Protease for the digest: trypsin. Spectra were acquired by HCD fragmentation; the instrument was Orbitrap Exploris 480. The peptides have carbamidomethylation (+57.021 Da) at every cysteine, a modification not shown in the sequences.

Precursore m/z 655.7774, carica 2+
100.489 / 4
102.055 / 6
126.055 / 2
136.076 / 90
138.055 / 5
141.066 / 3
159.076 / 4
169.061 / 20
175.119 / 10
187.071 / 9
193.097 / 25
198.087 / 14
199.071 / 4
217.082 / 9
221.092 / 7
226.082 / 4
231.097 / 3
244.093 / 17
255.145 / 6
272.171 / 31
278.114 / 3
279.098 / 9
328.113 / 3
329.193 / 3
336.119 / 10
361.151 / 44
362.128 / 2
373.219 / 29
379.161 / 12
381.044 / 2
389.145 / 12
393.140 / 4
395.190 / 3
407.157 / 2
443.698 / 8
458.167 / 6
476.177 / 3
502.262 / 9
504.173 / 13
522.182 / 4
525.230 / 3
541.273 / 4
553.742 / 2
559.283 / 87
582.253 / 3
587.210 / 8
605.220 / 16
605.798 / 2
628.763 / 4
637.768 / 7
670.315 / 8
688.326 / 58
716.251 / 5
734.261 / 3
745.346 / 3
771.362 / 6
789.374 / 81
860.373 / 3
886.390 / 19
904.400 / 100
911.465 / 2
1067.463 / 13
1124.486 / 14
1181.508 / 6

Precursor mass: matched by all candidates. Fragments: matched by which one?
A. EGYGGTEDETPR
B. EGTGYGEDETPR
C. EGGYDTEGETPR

C: EGGYDTEGETPR. Matched fragment ions of the b and y series: 9 for A, 7 for B and 16 for C.

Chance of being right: 0.99
What each peak is: 904.40 y8, 136.08 immonium Y, 559.28 y5, 789.37 y7, 688.33 y6, 272.17 y2, 373.22 y3, 193.10 internal GY-CO, 169.06 b2-H2O, 886.39 y8-H2O, 244.09 b3, 605.22 b6-H2O, 1124.49 y10, 1067.46 y9, 504.17 b5-H2O, 379.16 a4, 389.15 b4-H2O, 336.12 internal GYD, 175.12 y1, 502.26 y4, 217.08 internal DT, 279.10 internal YD, 187.07 b2, 670.32 y6-H2O, 443.70 y8-H2O^2+, 221.09 internal GY, 771.36 y7-H2O, 102.06 a1, 255.15 y2-NH3, 1181.51 y11, 393.14 internal GGYD, 159.08 a2, 226.08 b3-H2O, 199.07 internal DT-H2O, 522.18 b5, 541.27 y5-H2O, 734.26 b7-H2O, 278.11 internal GGY, 231.10 internal TE, 525.23 y9-H2O^2+, 582.25 y11-H2O^2+, 395.19 y7^2+, 407.16 b4, 553.74 y10-H2O^2+